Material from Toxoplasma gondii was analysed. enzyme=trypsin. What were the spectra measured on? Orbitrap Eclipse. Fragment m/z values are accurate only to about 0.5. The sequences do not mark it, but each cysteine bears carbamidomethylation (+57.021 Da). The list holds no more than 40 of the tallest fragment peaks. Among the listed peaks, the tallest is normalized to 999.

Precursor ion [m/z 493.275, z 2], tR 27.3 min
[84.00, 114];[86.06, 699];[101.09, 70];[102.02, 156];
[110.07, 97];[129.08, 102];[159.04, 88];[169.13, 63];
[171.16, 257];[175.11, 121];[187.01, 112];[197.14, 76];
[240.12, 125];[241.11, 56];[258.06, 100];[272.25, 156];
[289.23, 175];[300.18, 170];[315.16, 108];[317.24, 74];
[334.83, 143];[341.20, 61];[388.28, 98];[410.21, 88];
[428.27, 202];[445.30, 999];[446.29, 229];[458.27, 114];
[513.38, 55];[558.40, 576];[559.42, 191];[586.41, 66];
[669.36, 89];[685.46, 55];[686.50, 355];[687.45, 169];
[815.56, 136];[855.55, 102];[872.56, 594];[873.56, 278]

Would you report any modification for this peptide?
No, none to report.

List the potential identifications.
LGEQLGVNR (very strong)

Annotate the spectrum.
171.16	b2
175.11	y1
272.25	a3
289.23	y2
300.18	b3
388.28	y3
410.21	b4-H2O
428.27	b4
445.30	y4
446.29	y4+i
513.38	a5
558.40	y5
559.42	y5+i
669.36	y6-NH3 or a7
686.50	y6
687.45	y6+i
815.56	y7
855.55	y8-NH3
872.56	y8
873.56	y8+i

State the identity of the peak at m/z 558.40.
The peak at m/z 558.40 is y5: the last 5 residues (LGVNR), charge 1+.

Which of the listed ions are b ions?
b2, b3 and b4.

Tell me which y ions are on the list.
y1, y2, y3, y4, y5, y6, y7 and y8.

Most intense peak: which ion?
The peak at m/z 445.30 is y4: the last 4 residues (GVNR), charge 1+.